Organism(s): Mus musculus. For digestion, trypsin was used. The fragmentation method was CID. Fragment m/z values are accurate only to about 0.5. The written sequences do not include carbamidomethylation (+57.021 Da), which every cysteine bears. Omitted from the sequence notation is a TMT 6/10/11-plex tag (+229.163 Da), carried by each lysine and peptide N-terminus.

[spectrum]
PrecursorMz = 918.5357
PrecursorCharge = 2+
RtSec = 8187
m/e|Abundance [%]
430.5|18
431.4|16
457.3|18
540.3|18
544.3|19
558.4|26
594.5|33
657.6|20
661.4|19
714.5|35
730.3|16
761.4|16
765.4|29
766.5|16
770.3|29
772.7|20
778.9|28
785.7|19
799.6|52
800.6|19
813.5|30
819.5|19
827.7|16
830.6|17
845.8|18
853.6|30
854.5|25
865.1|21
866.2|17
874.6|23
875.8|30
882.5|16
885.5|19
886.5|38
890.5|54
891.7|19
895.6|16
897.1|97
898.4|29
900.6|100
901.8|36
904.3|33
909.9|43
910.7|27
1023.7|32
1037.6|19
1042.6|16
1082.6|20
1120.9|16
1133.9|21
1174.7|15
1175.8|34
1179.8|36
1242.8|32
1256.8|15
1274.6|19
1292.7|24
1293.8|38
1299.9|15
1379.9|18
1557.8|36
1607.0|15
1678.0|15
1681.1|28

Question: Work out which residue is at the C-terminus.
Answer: K, that is, lysine.

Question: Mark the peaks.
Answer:
ion	m/z
y3	594.5
y6	853.6
y8	1023.7
y10	1179.8
y12	1379.9
b2	457.3
b3	558.4
b4	657.6
b5	714.5
b6	813.5
b11	1242.8
y2-NH3	430.5
prec-H2O++	909.9

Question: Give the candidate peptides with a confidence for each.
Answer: QVTVGVIGSGDFAK
Probability: 0.99

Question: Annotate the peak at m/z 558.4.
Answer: That's b3 at m/z 558.4, in other words the first 3 residues (QVT), charge 1+.

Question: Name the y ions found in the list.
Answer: y3, y6, y8, y10 and y12.

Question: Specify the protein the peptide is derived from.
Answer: Metalloreductase STEAP2 (Steap2, Q8BWB6), residues 29 to 42.